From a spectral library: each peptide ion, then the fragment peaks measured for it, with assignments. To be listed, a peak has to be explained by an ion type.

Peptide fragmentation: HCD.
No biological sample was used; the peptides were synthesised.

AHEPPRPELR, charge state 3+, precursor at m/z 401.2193
(110.071,0.053) immonium H
(175.119,0.043) y1
(181.109,0.081) a2
(209.103,0.295) b2
(239.114,0.021) HE-CO internal
(249.098,0.019) HE-H2O internal
(267.108,0.044) HE internal
(288.203,0.054) y2
(320.134,0.020) b3-H2O
(338.146,0.114) b3
(375.716,0.014) y6-NH3++
(377.540,0.461) y9+++
(384.230,0.024) y6++
(395.218,0.026) precursor-H2O+++
(424.245,0.038) y7-NH3++
(432.756,1.000) y7++
(488.272,0.145) y8-H2O++
(497.277,0.451) y8++
(514.299,0.062) y4
(565.808,0.061) y9++
(577.309,0.029) PPRPE internal
Posterior probability: 99%

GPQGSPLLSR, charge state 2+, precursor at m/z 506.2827
(101.071,0.148) immonium Q
(127.087,0.248) a2
(155.082,0.229) b2
(175.119,0.196) y1
(226.118,0.066) PQ internal
(245.126,0.113) y2-NH3
(262.151,0.153) y2
(283.140,0.131) b3
(340.162,0.086) b4
(409.184,0.059) b5-H2O
(410.169,0.110) b5-NH3
(420.239,0.113) y8-H2O++
(427.192,0.111) b5
(477.775,0.251) y9++
(497.279,0.323) precursor-H2O++
(497.773,0.347) precursor-NH3++
(585.372,0.720) y5
(672.404,0.224) y6
(729.425,1.000) y7
(840.458,0.172) y8-NH3
(857.483,0.388) y8
Posterior probability: 99%

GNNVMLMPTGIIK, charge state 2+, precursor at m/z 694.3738
(147.112,0.028) y1
(172.071,0.050) b2
(186.124,0.037) NV-CO internal
(214.118,0.023) NV internal
(258.118,0.049) a3
(260.196,0.055) y2
(269.089,0.024) b3-NH3
(286.114,0.213) b3
(357.187,0.196) a4
(367.169,0.021) b4-H2O
(368.155,0.056) b4-NH3
(385.182,0.344) b4
(488.228,0.027) a5
(499.195,0.068) b5-NH3
(516.222,0.112) b5
(601.310,0.022) a6
(608.844,0.023) y11++
(612.278,0.084) b6-NH3
(628.400,0.423) y6
(629.306,0.128) b6
(685.864,0.116) precursor-NH3++
(743.318,0.090) b7-NH3
(759.441,0.417) y7
(872.525,0.412) y8
(1003.565,1.000) y9
(1102.633,0.105) y10
(1128.547,0.019) b11
Posterior probability: 99%

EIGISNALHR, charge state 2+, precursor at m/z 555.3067
(110.071,0.046) immonium H
(143.118,0.284) IG-CO internal
(171.113,0.051) IG internal
(175.119,0.296) y1
(215.139,0.894) a2
(225.123,0.244) b2-H2O
(243.134,0.083) b2
(258.145,0.035) GIS internal
(273.119,0.046) SNA internal
(282.145,0.111) b3-H2O
(295.151,0.096) y2-NH3
(300.155,0.123) b3
(312.178,0.163) y2
(349.188,0.061) y6++
(395.229,0.031) b4-H2O
(425.263,0.122) y3
(434.243,0.046) y8++
(496.300,0.146) y4
(593.316,0.037) y5-NH3
(610.342,0.211) y5
(667.345,0.035) b7-H2O
(679.364,0.032) y6-H2O
(680.348,0.103) y6-NH3
(697.374,1.000) y6
(810.459,0.085) y7
(850.453,0.078) y8-NH3
(867.479,0.762) y8
Posterior probability: 99%